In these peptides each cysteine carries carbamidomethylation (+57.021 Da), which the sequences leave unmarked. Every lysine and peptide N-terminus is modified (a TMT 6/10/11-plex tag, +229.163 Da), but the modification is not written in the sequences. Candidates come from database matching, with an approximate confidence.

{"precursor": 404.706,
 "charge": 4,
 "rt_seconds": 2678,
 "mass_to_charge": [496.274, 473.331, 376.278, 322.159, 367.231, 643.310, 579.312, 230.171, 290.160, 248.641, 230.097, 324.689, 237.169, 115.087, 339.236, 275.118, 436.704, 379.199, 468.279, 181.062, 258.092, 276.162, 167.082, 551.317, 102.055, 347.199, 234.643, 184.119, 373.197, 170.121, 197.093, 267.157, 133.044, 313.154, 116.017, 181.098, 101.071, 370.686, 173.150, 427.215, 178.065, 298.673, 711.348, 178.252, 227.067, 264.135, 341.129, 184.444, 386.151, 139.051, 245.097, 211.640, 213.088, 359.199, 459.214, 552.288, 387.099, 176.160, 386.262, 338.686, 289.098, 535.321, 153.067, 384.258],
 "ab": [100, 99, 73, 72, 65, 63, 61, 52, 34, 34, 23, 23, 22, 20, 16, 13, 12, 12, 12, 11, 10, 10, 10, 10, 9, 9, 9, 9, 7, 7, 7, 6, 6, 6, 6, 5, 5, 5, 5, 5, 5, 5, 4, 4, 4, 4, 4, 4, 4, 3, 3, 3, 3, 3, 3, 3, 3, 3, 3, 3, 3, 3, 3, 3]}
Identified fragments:
376.278,y1 +K
473.331,y2 +P
237.169,y2(2+)
367.231,b1 +H
184.119,b1(2+)
496.274,b2 +E
248.641,b2(2+)
643.310,b3 +M(ox)
322.159,b3(2+)
370.686,b4(2+) +P
579.312,b3-CH4SO
313.154,b3-H2O(2+)
339.236,a1
468.279,a2
213.088,internal DP
230.097,internal PC-CO
245.097,internal M(ox)P
258.092,internal PC
289.098,internal CQ
386.151,internal PCQ
101.071,immonium Q
102.055,immonium E
133.044,immonium C(cam)
230.171,cleaved tag
Peptide: HEM(ox)PCQDPK (99%)
Mods: oxidation on M3 | Formula: C62[13C]8H112N16[15N]2O21S2 | Bond coverage: 6 of 8 | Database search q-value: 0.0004 | From protein: Glutamate synthase (NADPH), homotetrameric (Dhaf_3501, B8FQ58) | Organism: Desulfitobacterium hafniense | Order taken from the database: C5-D7

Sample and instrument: Source organism: Desulfitobacterium hafniense DCB-2. The digest was prepared with trypsin. Measured on Orbitrap Fusion Lumos (HCD).